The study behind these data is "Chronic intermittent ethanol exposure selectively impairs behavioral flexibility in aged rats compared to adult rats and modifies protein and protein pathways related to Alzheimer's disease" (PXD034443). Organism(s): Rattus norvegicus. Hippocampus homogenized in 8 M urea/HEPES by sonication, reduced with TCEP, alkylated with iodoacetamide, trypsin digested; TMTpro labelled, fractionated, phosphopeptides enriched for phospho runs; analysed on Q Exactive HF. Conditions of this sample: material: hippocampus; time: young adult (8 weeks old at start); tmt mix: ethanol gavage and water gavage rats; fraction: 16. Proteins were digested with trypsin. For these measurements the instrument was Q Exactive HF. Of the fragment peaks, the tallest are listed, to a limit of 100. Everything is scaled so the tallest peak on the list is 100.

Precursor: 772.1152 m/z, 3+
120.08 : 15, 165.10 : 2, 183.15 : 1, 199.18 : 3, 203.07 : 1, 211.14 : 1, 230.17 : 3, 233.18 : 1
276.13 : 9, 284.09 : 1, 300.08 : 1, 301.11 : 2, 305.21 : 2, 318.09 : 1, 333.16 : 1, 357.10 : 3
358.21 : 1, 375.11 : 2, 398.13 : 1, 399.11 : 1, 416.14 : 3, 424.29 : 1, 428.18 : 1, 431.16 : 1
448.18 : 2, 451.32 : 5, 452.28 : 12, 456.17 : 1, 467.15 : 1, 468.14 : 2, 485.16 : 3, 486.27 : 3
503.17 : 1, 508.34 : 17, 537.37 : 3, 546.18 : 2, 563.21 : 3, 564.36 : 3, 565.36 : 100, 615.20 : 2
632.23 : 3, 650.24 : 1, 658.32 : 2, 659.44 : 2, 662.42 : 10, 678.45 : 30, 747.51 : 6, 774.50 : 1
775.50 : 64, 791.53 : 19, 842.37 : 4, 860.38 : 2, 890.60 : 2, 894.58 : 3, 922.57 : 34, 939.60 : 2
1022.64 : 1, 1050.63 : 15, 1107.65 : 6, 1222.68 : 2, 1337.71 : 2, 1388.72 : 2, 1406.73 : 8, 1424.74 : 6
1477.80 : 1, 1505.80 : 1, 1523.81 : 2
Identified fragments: y1 = 451.32; y2 = 508.34; y4 = 678.45; y5 = 791.53; y6 = 890.60; b1 = 452.28; b2 = 565.36; b3 = 662.42; b4 = 775.50; b5 = 922.57; b6 = 1050.63; b7 = 1107.65; b8 = 1222.68; b9 = 1337.71; b10 = 1424.74; b11 = 1523.81; y5-NH3 = 774.50; b10-H2O = 1406.73; b11-H2O = 1505.80; a1 = 424.29; a2 = 537.37; a4 = 747.51; a5 = 894.58; a6 = 1022.64; internal IP-CO = 183.15; internal DS = 203.07; internal IP = 211.14; internal FQ = 276.13; internal DDS-H2O = 300.08; internal QGD = 301.11; internal DDS = 318.09; internal FQG = 333.16; internal PIF = 358.21; internal GDDS = 375.11; internal QGDD = 416.14; internal FQGD = 448.18; internal PIFQ = 486.27; internal PIFQGD = 658.32; F immonium = 120.08; tag ion = 305.21
Call: (+304.21)-FIPIFQGDDSVIIGGK(+304.21) - 99%
Modified residues: a TMTpro tag on the N-terminus and a TMTpro tag on K16 | Elemental formula: C96[13C]14H174N20[15N]4O29 | Precursor error: +0.3 ppm | Matched intensity: 88% | Source protein: Kinesin heavy chain isoform 5A (Kif5a, Q6QLM7) | Precursor neutral mass: 2313.324 Da | Stretches of unproven order: I13-G14